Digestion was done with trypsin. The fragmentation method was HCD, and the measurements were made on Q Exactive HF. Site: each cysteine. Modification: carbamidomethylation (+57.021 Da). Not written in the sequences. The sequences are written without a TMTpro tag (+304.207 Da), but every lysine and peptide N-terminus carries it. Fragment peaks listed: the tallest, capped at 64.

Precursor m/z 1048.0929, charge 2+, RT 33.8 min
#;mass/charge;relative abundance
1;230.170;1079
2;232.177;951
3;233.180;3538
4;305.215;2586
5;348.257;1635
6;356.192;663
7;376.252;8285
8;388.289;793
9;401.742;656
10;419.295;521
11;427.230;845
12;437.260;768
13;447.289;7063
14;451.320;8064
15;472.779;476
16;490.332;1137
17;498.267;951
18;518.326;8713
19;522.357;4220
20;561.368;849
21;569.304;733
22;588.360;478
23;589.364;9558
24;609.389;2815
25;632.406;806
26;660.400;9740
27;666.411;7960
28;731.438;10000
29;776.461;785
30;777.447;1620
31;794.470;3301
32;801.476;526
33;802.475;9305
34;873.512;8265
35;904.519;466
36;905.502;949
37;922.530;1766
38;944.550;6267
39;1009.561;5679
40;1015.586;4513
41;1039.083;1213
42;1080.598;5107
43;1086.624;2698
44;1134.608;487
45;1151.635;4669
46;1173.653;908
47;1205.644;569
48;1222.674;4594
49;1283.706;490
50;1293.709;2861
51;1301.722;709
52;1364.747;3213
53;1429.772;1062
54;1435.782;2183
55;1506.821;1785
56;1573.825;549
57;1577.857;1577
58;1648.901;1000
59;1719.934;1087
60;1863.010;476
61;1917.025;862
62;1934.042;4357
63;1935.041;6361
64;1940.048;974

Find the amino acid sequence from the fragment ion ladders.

The precursor's neutral mass is 2094.171 Da, given m/z 1048.0929 and charge 2+.

y series from the C-terminal end, starting value H2O + H+ (19.018):
y1 451.320: +432.302 = K(+304.21)
y2 522.357: +71.037 = A
y3 609.389: +87.032 = S
y4 666.411: +57.022 = G
y5 794.470: +128.059 = Q
y6 922.530: +128.060 = Q
y7 1009.561: +87.031 = S
y8 1080.598: +71.037 = A
y9 1151.635: +71.037 = A
y10 1222.674: +71.039 = A
y11 1293.709: +71.035 = A
y12 1364.747: +71.038 = A
y13 1435.782: +71.035 = A
y14 1506.821: +71.039 = A
y15 1577.857: +71.036 = A
y16 1648.901: +71.044 = A
y17 1719.934: +71.033 = A
Remaining mass between the last y ion and MH+: 375.24 = A with the terminal +304.21

b series read N-terminus first; origin at a proton (1.007):
b1 376.252: +375.245 = A with the terminal +304.21
b2 447.289: +71.037 = A
b3 518.326: +71.037 = A
b4 589.364: +71.038 = A
b5 660.400: +71.036 = A
b6 731.438: +71.038 = A
b7 802.475: +71.037 = A
b8 873.512: +71.037 = A
b9 944.550: +71.038 = A
b10 1015.586: +71.036 = A
b11 1086.624: +71.038 = A
b12 1173.653: +87.029 = S
b13 1301.722: +128.069 = Q
b14 1429.772: +128.050 = Q
b16 1573.825: +144.053 = a mass that would fit G + S
The whole peptide (MH+ - H2O) lies 503.34 above the last b ion, matching a mass that would fit A + K(+304.21)

The matched peptide is AAAAAAAAAAASQQGSAK, calculated mass 2094.168 Da.

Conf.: 99%
Assignments:
y1 451.320
y2 522.357
y3 609.389
y4 666.411
y5 794.470
y6 922.530
y7 1009.561
y8 1080.598
y9 1151.635
y10 1222.674
y11 1293.709
y12 1364.747
y13 1435.782
y14 1506.821
y15 1577.857
y16 1648.901
y17 1719.934
b1 376.252
b2 447.289
b3 518.326
b4 589.364
b5 660.400
b6 731.438
b7 802.475
b8 873.512
b9 944.550
b10 1015.586
b11 1086.624
b12 1173.653
b13 1301.722
b14 1429.772
b16 1573.825
y5-H2O 776.461
y5-NH3 777.447
y6-H2O 904.519
y6-NH3 905.502
y9-NH3 1134.608
y10-NH3 1205.644
b13-H2O 1283.706
a1 348.257
a2 419.295
a3 490.332
a4 561.368
a5 632.406
precursor-H2O^2+ 1039.083
tag ion 305.215